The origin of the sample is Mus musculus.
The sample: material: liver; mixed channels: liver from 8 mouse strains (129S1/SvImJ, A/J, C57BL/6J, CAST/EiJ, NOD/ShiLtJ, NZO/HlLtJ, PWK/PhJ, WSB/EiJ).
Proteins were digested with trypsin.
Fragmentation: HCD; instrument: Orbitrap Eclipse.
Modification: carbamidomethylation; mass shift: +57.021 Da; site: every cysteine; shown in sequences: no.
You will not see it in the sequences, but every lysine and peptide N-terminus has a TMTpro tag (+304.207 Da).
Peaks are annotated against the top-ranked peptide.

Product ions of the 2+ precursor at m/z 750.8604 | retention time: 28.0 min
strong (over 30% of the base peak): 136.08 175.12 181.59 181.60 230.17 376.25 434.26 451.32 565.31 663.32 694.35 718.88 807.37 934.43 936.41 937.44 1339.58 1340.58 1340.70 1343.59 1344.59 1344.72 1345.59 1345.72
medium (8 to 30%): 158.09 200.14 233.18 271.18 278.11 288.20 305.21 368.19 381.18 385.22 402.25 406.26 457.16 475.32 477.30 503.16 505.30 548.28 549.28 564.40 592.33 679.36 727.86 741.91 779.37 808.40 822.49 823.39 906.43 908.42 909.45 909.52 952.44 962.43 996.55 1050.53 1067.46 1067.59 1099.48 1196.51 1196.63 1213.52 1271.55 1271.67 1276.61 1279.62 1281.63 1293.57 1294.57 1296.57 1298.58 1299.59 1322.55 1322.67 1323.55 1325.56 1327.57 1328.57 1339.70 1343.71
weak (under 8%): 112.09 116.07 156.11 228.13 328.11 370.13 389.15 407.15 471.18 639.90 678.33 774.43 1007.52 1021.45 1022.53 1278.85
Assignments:
175.12 y1
288.20 y2
402.25 y3
565.31 y4
694.35 y5
823.39 y6
952.44 y7
1067.46 y8
434.26 b1
549.28 b2
678.33 b3
807.37 b4
936.41 b5
1099.48 b6
1213.52 b7
158.09 y1-NH3
271.18 y2-NH3
385.22 y3-NH3
548.28 y4-NH3
934.43 y7-H2O
406.26 a1
779.37 a4
908.42 a5
389.15 internal EYN-H2O
407.15 internal EYN
503.16 internal DT(fo)EE
112.09 imm R-NH3
136.08 imm Y
305.21 intact tag
Peptide candidates: {"EDT(fo)EEYNLR": "high, 90%"}
PTMs: formylation on T3
Formula: C57[13C]7H98N14[15N]2O25
Matched intensity: 31%
Cleavages seen: 8 of 8
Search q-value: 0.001
Measured neutral mass: 1499.706 Da
Order not fixed by the main ion series: none